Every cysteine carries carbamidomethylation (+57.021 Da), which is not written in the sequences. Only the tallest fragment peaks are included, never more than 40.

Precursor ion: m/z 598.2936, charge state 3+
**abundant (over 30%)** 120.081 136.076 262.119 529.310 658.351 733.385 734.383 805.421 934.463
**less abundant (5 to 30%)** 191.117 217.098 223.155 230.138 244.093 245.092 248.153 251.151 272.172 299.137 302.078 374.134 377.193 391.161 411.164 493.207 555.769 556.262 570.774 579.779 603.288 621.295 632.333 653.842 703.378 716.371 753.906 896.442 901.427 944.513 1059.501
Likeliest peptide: EHGSPLLYYTQQQTK (prob. 85%) / anything else (prob. 15%)
Chemical formula: C80H121N21O26
Intensity explained: 34%
Bond coverage: 6 of 14
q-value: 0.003
Protein: Coproporphyrin III ferrochelatase (cpfC, A0A3Q8CEC4)
Position in protein: 69-83
Precursor neutral mass: 1791.859 Da
Assigned peaks: 136.076 = immonium Y, 411.164 = b4, 603.288 = b6-H2O, 621.295 = b6, 632.333 = y5, 716.371 = b7-H2O, 733.385 = y6, 734.383 = b7, 896.442 = y7, 1059.501 = y8

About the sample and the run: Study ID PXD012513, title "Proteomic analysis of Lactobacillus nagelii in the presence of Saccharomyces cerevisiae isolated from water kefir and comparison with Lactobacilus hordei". Sample conditions: organism: Liquorilactobacillus hordei; strain: TMW 1.1822; material: whole culture cells; treatment: none (single culture); time: 10 hour; medium: water kefir medium. The digestion used trypsin. Run on Q Exactive HF, fragmented with HCD.